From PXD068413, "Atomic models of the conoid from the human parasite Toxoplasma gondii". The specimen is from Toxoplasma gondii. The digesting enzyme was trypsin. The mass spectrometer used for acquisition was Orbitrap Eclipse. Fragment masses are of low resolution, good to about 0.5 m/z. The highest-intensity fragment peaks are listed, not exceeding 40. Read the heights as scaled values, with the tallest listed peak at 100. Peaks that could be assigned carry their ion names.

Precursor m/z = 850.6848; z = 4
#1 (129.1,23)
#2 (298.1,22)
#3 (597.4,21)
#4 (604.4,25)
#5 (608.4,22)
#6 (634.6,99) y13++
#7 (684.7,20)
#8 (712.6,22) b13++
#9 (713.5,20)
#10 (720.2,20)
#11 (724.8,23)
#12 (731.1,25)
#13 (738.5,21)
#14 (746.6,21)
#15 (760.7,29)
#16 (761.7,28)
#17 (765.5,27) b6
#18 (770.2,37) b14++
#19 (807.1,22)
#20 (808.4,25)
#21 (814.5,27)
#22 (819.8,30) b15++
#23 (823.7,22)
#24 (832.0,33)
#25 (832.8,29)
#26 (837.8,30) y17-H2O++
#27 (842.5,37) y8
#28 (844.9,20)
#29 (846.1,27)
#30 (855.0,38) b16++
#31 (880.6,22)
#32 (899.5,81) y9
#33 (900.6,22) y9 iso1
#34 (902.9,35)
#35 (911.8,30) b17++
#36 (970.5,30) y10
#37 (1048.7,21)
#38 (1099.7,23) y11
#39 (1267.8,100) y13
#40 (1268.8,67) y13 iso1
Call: DFIKNM(+15.99)ITGTSQADVALLVVPAEAGGFEGAFSK
Confidence in the match: high
Modifications: oxidation on M6
Precursor mass error: +1.0 ppm
Intensity explained: 53%
Bond coverage: 11 of 32
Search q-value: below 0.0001
Protein: Elongation factor 1-alpha (TGME49_286420, A0A125YKL3)
Protein positions: 97-129
Taxon: Toxoplasma gondii